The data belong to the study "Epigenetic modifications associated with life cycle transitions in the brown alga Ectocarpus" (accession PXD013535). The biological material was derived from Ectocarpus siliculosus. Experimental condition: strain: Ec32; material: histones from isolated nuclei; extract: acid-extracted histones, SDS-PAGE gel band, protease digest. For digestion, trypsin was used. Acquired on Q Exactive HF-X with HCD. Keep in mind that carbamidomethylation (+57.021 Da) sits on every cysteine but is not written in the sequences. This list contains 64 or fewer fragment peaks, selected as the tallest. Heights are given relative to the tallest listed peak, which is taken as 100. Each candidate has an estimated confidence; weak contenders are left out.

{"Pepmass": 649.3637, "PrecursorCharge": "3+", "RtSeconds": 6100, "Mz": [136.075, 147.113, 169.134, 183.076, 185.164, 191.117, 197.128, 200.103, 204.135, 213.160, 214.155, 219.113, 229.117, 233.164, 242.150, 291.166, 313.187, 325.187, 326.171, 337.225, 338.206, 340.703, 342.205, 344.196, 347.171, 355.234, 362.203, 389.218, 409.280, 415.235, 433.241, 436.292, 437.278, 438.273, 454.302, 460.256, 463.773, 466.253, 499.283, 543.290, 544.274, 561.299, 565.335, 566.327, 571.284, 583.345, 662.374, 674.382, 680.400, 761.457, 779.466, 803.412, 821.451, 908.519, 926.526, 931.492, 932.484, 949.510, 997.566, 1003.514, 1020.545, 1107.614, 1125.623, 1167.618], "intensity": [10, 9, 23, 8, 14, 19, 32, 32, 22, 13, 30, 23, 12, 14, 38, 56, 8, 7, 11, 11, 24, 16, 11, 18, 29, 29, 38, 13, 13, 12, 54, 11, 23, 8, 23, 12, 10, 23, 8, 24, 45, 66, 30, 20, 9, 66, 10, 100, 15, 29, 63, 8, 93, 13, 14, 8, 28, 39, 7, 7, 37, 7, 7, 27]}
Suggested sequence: QILVEPVFAQFIQAASGK (0.99)
Chemical formula: C91H144N22O25; Error: +1.0 ppm; Backbone bonds with an ion: 16 of 17; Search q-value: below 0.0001; Source protein: Photosystem I P700 chlorophyll a apoprotein A2 (psaB, D1J7A4); Order taken from the database: Q1-I2
Peak annotations: {"y7": 674.382, "y8": 821.451, "y6": 561.299, "b5": 583.345, "b7": 779.466, "y3": 291.166, "y5": 433.241, "y6-NH3": 544.274, "y9": 949.510, "b2": 242.150, "y4": 362.203, "y10": 1020.545, "internal-AQ": 200.103, "internal-PV": 197.128, "b5-H2O": 565.335, "a2": 214.155, "b7-H2O": 761.457, "b3": 355.234, "internal-FAQ": 347.171, "y9-NH3": 932.484, "y11": 1167.618, "y6-H2O": 543.290, "b3-NH3": 338.206, "internal-FA": 219.113, "y9-H2O^2+": 466.253, "internal-PV-CO": 169.134, "b4": 454.302, "b4-NH3": 437.278, "y2": 204.135, "internal-FA-CO": 191.117, "y4-H2O": 344.196, "b6": 680.400, "internal-LV-CO": 185.164, "b8": 926.526, "internal-LV": 213.160, "internal-QFI": 389.218, "b8-H2O": 908.519, "internal-VE": 229.117, "internal-PVFA": 415.235, "internal-AQFI": 460.256, "internal-VEP": 326.171, "b4-H2O": 436.292, "internal-LVE": 342.205, "b3-H2O": 337.225, "y1": 147.113, "y9-H2O": 931.492, "internal-IQA": 313.187, "b9": 997.566, "b10-H2O": 1107.614, "b10": 1125.623, "y10-NH3": 1003.514}